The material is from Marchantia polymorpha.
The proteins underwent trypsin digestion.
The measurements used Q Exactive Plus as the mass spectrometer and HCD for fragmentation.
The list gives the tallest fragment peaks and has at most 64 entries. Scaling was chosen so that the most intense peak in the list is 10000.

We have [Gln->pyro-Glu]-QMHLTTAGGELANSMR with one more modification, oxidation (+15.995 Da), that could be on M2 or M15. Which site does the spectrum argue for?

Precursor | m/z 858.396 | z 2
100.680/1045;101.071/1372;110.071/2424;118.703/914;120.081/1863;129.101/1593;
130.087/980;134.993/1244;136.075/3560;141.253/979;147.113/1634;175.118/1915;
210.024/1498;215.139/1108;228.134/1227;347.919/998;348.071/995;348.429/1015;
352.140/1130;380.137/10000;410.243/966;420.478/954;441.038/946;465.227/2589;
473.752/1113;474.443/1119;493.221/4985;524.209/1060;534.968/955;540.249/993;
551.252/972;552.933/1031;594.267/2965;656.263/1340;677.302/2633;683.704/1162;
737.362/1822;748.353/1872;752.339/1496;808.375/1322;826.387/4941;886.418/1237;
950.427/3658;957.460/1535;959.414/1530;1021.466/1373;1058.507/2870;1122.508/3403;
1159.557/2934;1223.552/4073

The modification sits at M15, so the peptide is [Gln->pyro-Glu]-QMHLTTAGGELANSM[Oxidation]R. Ion evidence (b3 at 380.137, b4 at 493.221 and y12 at 1223.552) fits M15, not M2.

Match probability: 99%
Ions assigned: 101.071 = imm Q, 110.071 = imm H, 175.118 = y1, 215.139 = internal LT, 352.140 = a3, 380.137 = b3, 465.227 = a4, 493.221 = b4, 594.267 = b5, 677.302 = b6-H2O, 737.362 = y14²⁺, 826.387 = precursor-CH4SO²⁺, 950.427 = y9, 1021.466 = y10, 1122.508 = b11, 1159.557 = y12-CH4SO, 1223.552 = y12